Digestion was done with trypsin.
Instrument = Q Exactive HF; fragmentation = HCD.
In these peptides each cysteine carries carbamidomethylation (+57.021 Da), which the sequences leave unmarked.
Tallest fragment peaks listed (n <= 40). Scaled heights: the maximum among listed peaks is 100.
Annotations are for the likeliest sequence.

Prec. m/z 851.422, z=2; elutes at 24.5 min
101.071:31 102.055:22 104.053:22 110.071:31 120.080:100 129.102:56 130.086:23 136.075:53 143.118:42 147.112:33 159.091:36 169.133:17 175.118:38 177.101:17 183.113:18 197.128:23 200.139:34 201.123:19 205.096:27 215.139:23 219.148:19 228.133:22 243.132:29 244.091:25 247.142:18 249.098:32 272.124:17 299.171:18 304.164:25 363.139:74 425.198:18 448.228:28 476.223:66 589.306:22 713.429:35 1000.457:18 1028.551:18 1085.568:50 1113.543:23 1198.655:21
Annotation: 147.112 is y1 +K, 425.198 is y3 +YD, 1000.457 is y8, 1113.543 is y9 +I, 249.098 is b2 +[Gln->pyro-Glu]-QH, 363.139 is b3 +N, 476.223 is b4 +L, 589.306 is b5 +I, 129.102 is y1-H2O, 130.086 is y1-NH3, 448.228 is a4, 101.071 is immonium Q, 102.055 is immonium E, 110.071 is immonium H, 120.080 is immonium F, 136.075 is immonium Y
Possible identities:
  [Gln->pyro-Glu]-QHNLIIFADEIYDK: 99%
Chemical formula: C79H116N18O24
Monoisotopic mass: 1700.8410 Da
Residues whose order the peaks leave open: Q1-H2, F7-I11, Y12-D13
Likely also present: GFVAQLGWEPLLNTR (2+), giving 175.118 is y1, 205.096 is b2, 304.164 is b3, 713.429 is y6, 1028.551 is y8, 1085.568 is y9, 1198.655 is y10